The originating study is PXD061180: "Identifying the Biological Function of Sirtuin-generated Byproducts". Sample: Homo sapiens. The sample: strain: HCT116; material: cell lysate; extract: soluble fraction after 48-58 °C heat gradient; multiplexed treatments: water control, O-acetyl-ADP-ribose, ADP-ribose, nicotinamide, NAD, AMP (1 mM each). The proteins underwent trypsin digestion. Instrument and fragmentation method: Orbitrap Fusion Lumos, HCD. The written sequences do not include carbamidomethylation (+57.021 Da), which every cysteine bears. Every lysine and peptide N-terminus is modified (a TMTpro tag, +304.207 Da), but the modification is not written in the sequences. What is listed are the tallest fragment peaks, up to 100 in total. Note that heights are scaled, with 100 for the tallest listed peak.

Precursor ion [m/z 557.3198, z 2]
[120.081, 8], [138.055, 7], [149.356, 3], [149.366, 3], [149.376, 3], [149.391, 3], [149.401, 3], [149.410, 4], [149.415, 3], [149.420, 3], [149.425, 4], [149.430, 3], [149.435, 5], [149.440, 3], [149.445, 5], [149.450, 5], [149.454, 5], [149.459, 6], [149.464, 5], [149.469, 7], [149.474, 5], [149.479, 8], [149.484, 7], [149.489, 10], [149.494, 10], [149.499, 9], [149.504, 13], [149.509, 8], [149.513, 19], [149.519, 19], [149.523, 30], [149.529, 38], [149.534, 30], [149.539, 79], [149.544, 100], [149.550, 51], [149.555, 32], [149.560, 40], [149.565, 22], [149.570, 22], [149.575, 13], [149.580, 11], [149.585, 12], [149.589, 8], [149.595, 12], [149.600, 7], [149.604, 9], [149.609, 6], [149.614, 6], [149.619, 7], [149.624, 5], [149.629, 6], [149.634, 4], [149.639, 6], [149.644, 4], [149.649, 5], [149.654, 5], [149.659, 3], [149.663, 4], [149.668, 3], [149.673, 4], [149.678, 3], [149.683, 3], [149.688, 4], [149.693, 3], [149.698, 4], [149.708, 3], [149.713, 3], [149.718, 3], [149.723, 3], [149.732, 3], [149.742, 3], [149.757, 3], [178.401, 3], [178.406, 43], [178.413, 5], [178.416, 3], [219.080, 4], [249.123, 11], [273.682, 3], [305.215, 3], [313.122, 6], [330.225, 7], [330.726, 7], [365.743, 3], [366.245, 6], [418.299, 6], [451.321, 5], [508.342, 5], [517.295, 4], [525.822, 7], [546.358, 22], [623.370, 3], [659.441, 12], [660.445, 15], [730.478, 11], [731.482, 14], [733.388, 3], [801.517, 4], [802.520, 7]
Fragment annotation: 313.122 [y_2 +M(+15.99)F]; 418.299 [b_1 +L]; 546.358 [b_2 +Q]; 659.441 [b_3 +L]; 730.478 [b_4 +A]; 801.517 [b_5 +A]; 249.123 [y_2-CH4SO]; 120.081 [Imm-F]; 305.215 [cleaved tag]
Best match: LQLAAM(+15.99)F, toss-up